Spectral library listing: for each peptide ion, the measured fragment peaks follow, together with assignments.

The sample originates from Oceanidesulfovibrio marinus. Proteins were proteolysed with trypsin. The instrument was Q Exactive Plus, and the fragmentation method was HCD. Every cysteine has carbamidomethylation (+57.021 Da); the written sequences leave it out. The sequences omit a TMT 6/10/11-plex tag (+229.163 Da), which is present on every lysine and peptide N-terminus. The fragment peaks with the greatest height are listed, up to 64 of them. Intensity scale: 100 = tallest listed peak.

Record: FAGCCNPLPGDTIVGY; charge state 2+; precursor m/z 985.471
<pre>
109.4972 [4]
136.0755 [11] = Imm-Y
155.0812 [5]
175.1187 [14]
182.0809 [11] = y1
183.1488 [6]
213.1593 [4]
214.1072 [6]
215.1387 [6]
230.1699 [24] = whole tag
239.1022 [12] = y2
270.1078 [52] = int(PGD)
275.0803 [4]
285.1438 [8]
327.1291 [8]
333.1669 [5]
338.1701 [9] = y3
342.1650 [31]
353.1447 [60]
369.1763 [5]
371.1552 [42] = int(PGDT)
376.2749 [15]
377.2375 [5] = b1
393.2327 [16]
412.2181 [4]
424.6987 [10]
438.2343 [10]
448.2751 [6] = b2
456.2436 [16]
458.3076 [30]
466.2289 [24]
470.2024 [13]
473.2039 [6]
484.2390 [26] = int(PGDTI)
506.3173 [8]
518.7303 [13]
523.3437 [9]
555.3121 [7]
565.2964 [7]
583.3079 [18] = int(PGDTIV)
640.3300 [5]
652.3854 [12]
665.3283 [8] = b4
751.4547 [6]
801.4297 [8]
821.4030 [26] = y8
822.4921 [6]
825.3575 [7] = b5
886.5181 [6]
907.4714 [7]
911.4049 [5] = a6
914.5135 [28]
939.4004 [55] = b6
976.4952 [5]
1036.4526 [17] = b7
1062.5212 [4]
1063.5275 [7]
1121.5420 [25] = a8
1132.5115 [4] = b8-NH3
1149.5365 [100] = b8
1167.6074 [6]
1464.6824 [5]
1512.6932 [7]
1812.8656 [6]
</pre>
Estimated probability: 0.99

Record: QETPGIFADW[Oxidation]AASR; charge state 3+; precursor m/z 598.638
<pre>
101.0713 [4] = Imm-Q
102.0551 [4] = Imm-E
104.0532 [4]
110.0714 [12]
120.0808 [100] = Imm-F
136.0754 [8]
155.0812 [12] = int(PG)
156.0765 [7]
157.0968 [6]
158.0920 [4] = y1-NH3
159.0914 [8] = Imm-W
175.0863 [22]
175.1187 [20] = y1
183.1487 [5]
185.0918 [6]
186.0870 [16]
191.1174 [13] = int(FA-CO)
211.1436 [7]
219.1123 [7] = int(FA)
230.1698 [25] = whole tag
240.1701 [10]
243.1082 [7]
248.1799 [10]
262.1505 [8] = y2
263.1049 [4]
268.1649 [7] = int(PGI)
302.6874 [31]
318.1079 [6] = int(DW[Oxidation])
333.1872 [14] = y3
334.1385 [5] = int(FAD)
358.2275 [7] = b1
359.2122 [4]
360.1996 [6]
367.7172 [5]
371.6994 [6]
376.2747 [41]
389.1442 [5] = int(ADW[Oxidation])
404.2240 [22] = y4
473.3277 [5]
487.2703 [17] = b2
488.7677 [14]
507.3152 [18]
522.2751 [12]
544.2902 [4]
570.3075 [7] = b3-H2O
576.3483 [13]
588.3186 [40] = b3
604.3680 [70]
606.2981 [31] = y5
618.4011 [4]
635.3590 [36]
719.3947 [22]
721.3250 [36] = y6
734.4276 [32]
742.3918 [71] = b5
791.4488 [10]
792.3623 [36] = y7
827.4818 [14] = a6
828.4742 [8]
855.4757 [36] = b6
919.5072 [7]
939.4307 [30] = y8
976.5297 [16]
1190.6207 [5]
</pre>
Estimated probability: 0.90

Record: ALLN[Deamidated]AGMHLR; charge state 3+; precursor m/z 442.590
<pre>
104.0530 [31] = Imm-M
110.0713 [39] = Imm-H
113.0708 [5]
120.0808 [13]
136.0754 [18]
149.0446 [14]
158.0921 [4] = y1-NH3
159.0759 [7] = int(N[Deamidated]A-CO)
161.0741 [4]
167.0551 [20]
175.1186 [43] = y1
187.0711 [5] = int(N[Deamidated]A)
197.1280 [8]
201.1228 [11] = int(LN[Deamidated]-CO)
213.1342 [51] = y3++
221.0840 [15]
221.1219 [9]
227.1249 [6]
227.1384 [5]
229.1179 [7] = int(LN[Deamidated])
230.1699 [28] = whole tag
239.0944 [45]
248.1806 [4]
251.1493 [6] = int(HL)
269.1062 [4] = int(MH)
271.1756 [4] = y2-NH3
273.2109 [5] = a1
278.6540 [16] = y4++
281.0506 [4]
288.2021 [32] = y2
299.0609 [28]
299.1623 [8]
301.2064 [35] = b1
307.1647 [34] = y5++
311.6911 [5]
313.1601 [20]
326.1274 [7] = int(GMH)
329.2381 [10]
342.6833 [45] = y6++
343.2529 [4]
355.0692 [6]
369.1218 [4]
376.2745 [14]
386.2954 [10] = a2
400.1967 [4] = y7++
408.2343 [6] = y3-NH3
414.2903 [97] = b2
424.2542 [17]
425.2605 [71] = y3
459.3115 [4]
488.2542 [4]
527.3744 [36] = b3
536.7838 [4]
537.3381 [5]
556.3006 [22] = y4
613.3222 [53] = y5
614.3765 [9]
625.3142 [14]
642.4011 [100] = b4
684.3596 [25] = y6
685.4149 [12]
713.4379 [8] = b5
770.4593 [26] = b6
799.3863 [19] = y7
</pre>
Estimated probability: 0.99